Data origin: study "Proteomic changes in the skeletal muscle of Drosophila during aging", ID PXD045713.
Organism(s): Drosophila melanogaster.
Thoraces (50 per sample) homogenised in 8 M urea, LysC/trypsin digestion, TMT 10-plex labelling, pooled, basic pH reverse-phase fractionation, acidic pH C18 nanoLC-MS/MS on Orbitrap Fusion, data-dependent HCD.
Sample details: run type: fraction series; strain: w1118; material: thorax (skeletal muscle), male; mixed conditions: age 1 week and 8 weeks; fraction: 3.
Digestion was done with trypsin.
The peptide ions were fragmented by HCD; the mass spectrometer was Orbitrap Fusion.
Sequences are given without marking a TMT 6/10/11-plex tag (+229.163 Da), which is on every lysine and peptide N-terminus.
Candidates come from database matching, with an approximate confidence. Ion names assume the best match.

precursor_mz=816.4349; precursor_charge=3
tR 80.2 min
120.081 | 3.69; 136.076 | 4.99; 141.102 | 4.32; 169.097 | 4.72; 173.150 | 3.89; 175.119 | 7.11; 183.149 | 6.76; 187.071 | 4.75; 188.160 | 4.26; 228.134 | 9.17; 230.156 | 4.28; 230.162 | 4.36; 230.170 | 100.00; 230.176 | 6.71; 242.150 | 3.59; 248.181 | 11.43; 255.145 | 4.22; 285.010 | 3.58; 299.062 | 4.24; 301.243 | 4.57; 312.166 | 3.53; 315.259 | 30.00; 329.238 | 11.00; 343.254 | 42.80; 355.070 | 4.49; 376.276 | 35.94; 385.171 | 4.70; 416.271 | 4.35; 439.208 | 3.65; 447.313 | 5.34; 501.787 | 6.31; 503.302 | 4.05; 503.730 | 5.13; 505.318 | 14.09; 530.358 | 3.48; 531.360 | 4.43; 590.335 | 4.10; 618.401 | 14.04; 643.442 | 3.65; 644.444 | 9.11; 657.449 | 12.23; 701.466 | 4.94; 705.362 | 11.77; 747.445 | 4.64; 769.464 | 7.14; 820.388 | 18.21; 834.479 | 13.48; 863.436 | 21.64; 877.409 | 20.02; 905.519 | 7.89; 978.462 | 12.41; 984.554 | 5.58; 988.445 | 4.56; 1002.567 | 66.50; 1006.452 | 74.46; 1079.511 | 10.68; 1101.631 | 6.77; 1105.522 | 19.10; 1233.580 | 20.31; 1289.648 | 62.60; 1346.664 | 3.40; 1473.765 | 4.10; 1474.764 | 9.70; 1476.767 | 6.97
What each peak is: 141.102 -> int. PA-CO, 169.097 -> int. PA, 187.071 -> int. GE, 228.134 -> int. VQ, 230.170 -> cleaved tag, 242.150 -> int. QI, 301.243 -> a1, 329.238 -> b1, 376.276 -> y1, 385.171 -> int. PASE, 416.271 -> b2, 501.787 -> y7++, 503.302 -> b3, 505.318 -> y2, 590.335 -> b4, 618.401 -> y3, 705.362 -> b5, 747.445 -> y4, 820.388 -> b6, 834.479 -> y5, 877.409 -> b7, 905.519 -> y6, 984.554 -> y7-H2O, 988.445 -> b8-H2O, 1002.567 -> y7, 1006.452 -> b8, 1101.631 -> y8, 1105.522 -> b9, 1233.580 -> b10, 1346.664 -> b11
Match: VSSSDDGEVQIVPASELEK
Match confidence: very strong, 99%
Modifications: only the fixed ones
Formula: C99[13C]8H177N23[15N]2O39
Monoisotopic mass: 2446.2845 Da
Explained intensity: 60%
Backbone bonds with an ion: 18 of 18
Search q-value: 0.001
Order taken from the database: none
Probable co-eluting peptide: LPITDYSNLGGPR/2 at m/z 816.45, with 175.119 -> y1, 769.464 -> b5, 863.436 -> y8, 978.462 -> y9, 1079.511 -> y10, 1289.648 -> y12